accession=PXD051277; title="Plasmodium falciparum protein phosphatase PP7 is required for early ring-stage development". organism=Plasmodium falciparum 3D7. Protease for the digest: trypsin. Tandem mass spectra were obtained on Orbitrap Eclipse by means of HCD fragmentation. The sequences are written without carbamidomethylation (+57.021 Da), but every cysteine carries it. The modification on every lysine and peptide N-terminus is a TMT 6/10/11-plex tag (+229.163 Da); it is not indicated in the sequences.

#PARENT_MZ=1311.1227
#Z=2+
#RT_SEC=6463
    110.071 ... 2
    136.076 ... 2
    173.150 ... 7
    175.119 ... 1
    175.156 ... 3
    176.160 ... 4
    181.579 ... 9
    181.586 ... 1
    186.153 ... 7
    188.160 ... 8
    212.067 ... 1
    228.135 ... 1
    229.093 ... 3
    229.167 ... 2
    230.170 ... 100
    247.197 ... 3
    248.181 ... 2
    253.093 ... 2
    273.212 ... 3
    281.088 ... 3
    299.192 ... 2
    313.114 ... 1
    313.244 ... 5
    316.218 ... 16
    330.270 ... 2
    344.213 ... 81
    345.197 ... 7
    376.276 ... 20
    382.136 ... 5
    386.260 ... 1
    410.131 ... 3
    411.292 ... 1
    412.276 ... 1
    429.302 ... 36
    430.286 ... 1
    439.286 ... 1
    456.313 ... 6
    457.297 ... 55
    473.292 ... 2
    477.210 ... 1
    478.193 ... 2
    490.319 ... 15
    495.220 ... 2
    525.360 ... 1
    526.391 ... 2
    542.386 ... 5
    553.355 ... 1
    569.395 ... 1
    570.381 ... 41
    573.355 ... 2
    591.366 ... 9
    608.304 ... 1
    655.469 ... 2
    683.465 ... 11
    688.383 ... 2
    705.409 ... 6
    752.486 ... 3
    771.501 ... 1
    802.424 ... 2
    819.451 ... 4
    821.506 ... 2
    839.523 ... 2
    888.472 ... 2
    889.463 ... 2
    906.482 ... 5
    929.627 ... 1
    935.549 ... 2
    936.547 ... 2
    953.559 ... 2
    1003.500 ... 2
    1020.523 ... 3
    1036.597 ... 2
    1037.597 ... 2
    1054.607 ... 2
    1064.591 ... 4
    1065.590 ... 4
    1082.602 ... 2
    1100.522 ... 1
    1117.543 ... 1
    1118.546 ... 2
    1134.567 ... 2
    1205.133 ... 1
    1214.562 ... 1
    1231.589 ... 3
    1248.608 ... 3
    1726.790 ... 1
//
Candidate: NILLS[+79.9663]S[+79.9663]NEINNNSNNTNK
Posterior probability: 0.99
Modifications: phosphorylation on S5 and phosphorylation on S6
Formula: C96[13C]8H177N29[15N]2O43P2
Monoisotopic mass: 2620.2301 Da
Precursor error: +0.3 ppm
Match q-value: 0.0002
Residues the ladder does not order: S5-I9
Fragment ions:
y1: 376.28
y2: 490.32
y3: 591.37
y4: 705.41
y5: 819.45
y6: 906.48
y7: 1020.52
y8: 1134.57
y9: 1248.61
b1: 344.21
b2: 457.30
b3: 570.38
b4: 683.47
y2-NH3: 473.29
y3-H2O: 573.36
y4-NH3: 688.38
y5-NH3: 802.42
y6-H2O: 888.47
y6-NH3: 889.46
y7-NH3: 1003.50
y8-NH3: 1117.54
y9-NH3: 1231.59
b2-H2O: 439.29
b3-NH3: 553.36
b5-H3PO4: 752.49
a1: 316.22
a2: 429.30
a3: 542.39
a4: 655.47
internal IN: 228.14
internal NN: 229.09
internal LS[+79.9663]-CO: 253.09
internal LS[+79.9663]: 281.09
intact tag: 230.17
y8-NH3+i: 1118.55